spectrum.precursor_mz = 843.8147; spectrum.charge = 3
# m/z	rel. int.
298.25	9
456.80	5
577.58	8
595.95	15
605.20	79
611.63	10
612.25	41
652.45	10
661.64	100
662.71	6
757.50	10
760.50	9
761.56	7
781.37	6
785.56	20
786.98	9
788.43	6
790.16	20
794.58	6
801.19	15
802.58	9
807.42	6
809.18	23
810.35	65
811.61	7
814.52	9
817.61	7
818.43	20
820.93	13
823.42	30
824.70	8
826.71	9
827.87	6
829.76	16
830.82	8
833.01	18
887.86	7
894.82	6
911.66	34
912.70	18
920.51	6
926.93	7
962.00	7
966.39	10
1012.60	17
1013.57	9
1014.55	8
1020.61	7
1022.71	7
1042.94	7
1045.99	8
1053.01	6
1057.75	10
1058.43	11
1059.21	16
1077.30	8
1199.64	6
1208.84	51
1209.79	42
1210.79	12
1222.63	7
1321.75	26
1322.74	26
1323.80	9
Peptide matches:
1. VTETARVPAPAEVPVTPPTLVSGLK (confidence 90%)
PTMs: none
Chemical formula: C114H193N29O35
Mass error: +0.3 ppm
Matched intensity: 58%
Bond coverage: 7 of 24
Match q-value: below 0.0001
Species: Mus musculus
Observed mass: 2528.422 Da
Residues the ladder does not order: V1-V7, P8-P10, A11-E12, P14-V15, P18-K25
Marked peaks: y12-18(2+) 595.95, y12(2+) 605.20, b12(2+) 612.25, b13-18(2+) 652.45, b13(2+) 661.64, b7 757.50, b16-18(2+) 801.19, b16(2+) 810.35, y8 814.52, y17-18(2+) 829.76, y9 911.66, y9 iso1 912.70, y10 1012.60, y10 iso1 1013.57, b10 1022.71, y12 1208.84, y12 iso1 1209.79, b12 1222.63, b13 1321.75, b13 iso1 1322.74

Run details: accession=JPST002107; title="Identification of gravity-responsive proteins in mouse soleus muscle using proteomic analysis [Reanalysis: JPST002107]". This one is from Mus musculus. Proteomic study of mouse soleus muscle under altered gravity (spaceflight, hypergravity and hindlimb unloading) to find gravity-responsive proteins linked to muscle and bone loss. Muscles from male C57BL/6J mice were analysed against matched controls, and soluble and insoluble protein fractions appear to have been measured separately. Sample details: strain: C57BL/6J; material: soleus muscle; treatment: hypergravity. The proteins underwent trypsin digestion. Analysis was carried out on LTQ Orbitrap Elite. MS2 resolution: low (0.5 m/z tolerance).